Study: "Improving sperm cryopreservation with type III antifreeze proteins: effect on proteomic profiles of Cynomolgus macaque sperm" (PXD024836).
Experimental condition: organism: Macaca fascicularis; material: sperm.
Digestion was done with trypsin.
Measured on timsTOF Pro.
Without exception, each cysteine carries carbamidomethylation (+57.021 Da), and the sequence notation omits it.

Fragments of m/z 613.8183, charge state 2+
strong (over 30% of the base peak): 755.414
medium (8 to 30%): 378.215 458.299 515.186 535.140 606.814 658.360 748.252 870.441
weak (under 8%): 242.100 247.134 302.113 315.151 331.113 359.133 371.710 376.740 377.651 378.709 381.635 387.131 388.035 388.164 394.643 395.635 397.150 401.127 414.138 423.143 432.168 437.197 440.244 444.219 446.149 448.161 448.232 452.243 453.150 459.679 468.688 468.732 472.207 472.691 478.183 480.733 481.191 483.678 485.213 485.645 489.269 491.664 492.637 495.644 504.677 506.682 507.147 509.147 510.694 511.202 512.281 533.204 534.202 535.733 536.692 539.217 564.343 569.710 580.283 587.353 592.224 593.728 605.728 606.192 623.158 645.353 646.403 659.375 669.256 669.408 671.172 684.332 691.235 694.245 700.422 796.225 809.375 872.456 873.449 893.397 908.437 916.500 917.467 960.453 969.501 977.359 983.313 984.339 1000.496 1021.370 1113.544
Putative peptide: IGWDPPLCLR, probability 0.98
Theoretical neutral mass: 1225.6278 Da
Mass error: -4.7 ppm
Bond coverage: 5 of 9
Observed mass: 1225.622 Da
Peptide ends: one end was not made by the enzyme
Order not fixed by the main ion series: G2-W3, P6-L7, C8-R10
Explained peaks:
m/z 359.133: internal-GWD
m/z 378.215: y6++
m/z 444.219: a4
m/z 448.232: y3
m/z 472.207: b4
m/z 658.360: y5
m/z 755.414: y6
m/z 870.441: y7
m/z 1113.544: y9